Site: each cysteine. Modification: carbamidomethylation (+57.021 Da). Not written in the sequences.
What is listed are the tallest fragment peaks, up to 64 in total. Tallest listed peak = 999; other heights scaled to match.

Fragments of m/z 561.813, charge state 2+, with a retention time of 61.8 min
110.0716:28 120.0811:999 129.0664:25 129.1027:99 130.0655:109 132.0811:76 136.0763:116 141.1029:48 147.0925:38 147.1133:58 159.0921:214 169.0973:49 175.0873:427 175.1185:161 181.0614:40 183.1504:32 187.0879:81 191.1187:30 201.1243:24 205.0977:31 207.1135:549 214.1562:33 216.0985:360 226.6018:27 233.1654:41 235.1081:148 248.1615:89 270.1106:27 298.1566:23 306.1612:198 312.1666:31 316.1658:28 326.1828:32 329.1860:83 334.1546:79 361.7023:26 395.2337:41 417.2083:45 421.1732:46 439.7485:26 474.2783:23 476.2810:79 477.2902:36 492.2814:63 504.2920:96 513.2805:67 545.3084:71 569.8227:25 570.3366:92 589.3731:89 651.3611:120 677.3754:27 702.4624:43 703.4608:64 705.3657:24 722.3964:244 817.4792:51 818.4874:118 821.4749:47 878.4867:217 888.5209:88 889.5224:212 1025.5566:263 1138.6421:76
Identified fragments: 120.0811 is immonium F, 207.1135 is a2, 175.1185 is y1, 235.1081 is b2, 589.3731 is y5, 888.5209 is y8, 476.2810 is y4, 817.4792 is y7, 421.1732 is b4, 702.4624 is y6
Candidates, best first:
1) SFADIITSIR | 0.99
Formula: C50H83N13O16
Monoisotopic mass: 1121.6081 Da
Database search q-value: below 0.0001
Order not fixed by the main ion series: S1-F2, T7-I9

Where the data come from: Sample organism: Arabidopsis thaliana. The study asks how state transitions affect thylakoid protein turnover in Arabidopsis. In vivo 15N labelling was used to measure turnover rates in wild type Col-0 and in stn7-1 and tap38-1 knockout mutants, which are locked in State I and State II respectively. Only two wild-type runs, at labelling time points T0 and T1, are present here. Conditions of this sample: strain: Col-0; genotype: wild type; treatment: 15N metabolic labelling. Proteins were subjected to digestion with trypsin. The measurements used Orbitrap Exploris 240 as the mass spectrometer and HCD for fragmentation.